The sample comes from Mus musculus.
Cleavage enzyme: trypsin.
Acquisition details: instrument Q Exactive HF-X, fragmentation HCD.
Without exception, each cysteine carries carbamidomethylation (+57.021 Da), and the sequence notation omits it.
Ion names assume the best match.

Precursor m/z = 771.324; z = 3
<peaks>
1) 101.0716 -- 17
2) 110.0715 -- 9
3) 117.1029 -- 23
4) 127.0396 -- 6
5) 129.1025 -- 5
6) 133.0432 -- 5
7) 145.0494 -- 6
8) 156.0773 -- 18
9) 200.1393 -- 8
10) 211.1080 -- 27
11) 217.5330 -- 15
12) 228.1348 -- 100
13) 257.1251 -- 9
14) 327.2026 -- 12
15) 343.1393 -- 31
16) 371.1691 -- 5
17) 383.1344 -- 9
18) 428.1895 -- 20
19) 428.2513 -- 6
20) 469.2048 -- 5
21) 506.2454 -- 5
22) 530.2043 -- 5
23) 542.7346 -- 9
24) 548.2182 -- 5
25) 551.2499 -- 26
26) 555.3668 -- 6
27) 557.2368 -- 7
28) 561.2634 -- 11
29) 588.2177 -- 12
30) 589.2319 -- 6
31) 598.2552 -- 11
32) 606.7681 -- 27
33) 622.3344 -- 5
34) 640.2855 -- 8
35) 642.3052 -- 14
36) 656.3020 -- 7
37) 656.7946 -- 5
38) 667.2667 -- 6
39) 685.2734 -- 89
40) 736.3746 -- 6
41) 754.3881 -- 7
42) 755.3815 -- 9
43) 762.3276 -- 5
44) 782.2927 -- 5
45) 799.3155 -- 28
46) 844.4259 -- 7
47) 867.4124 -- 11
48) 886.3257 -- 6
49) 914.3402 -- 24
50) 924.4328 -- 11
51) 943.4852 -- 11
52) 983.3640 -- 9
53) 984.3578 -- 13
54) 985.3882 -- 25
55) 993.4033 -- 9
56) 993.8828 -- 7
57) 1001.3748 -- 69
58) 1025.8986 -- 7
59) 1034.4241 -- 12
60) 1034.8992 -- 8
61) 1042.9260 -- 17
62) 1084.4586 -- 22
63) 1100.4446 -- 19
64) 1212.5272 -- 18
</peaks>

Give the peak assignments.
101.0716: immonium Q, 110.0715: immonium H, 133.0432: immonium C(cam), 156.0773: y1, 200.1393: a2, 211.1080: b2-NH3, 228.1348: b2, 257.1251: y2, 327.2026: b3, 343.1393: y6++, 371.1691: y3, 428.1895: y4, 428.2513: b4, 530.2043: int. PCGNT, 542.7346: b10++, 588.2177: y5, 598.2552: b11-NH3++, 606.7681: b11++, 622.3344: b6, 656.3020: b12++, 667.2667: y6-H2O, 685.2734: y6, 736.3746: b7, 782.2927: y7-NH3, 799.3155: y7, 867.4124: b8, 914.3402: y8, 924.4328: b9, 983.3640: y9-H2O, 984.3578: y9-NH3, 1001.3748: y9, 1042.9260: y19++, 1084.4586: b10, 1100.4446: y10, 1212.5272: b11

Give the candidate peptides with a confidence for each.
VQVTGHNMGCQVSDNPCGNTH - 0.99

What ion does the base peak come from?
The signal at m/z 228.1348 corresponds to b2, namely the first 2 residues (VQ), charge 1+.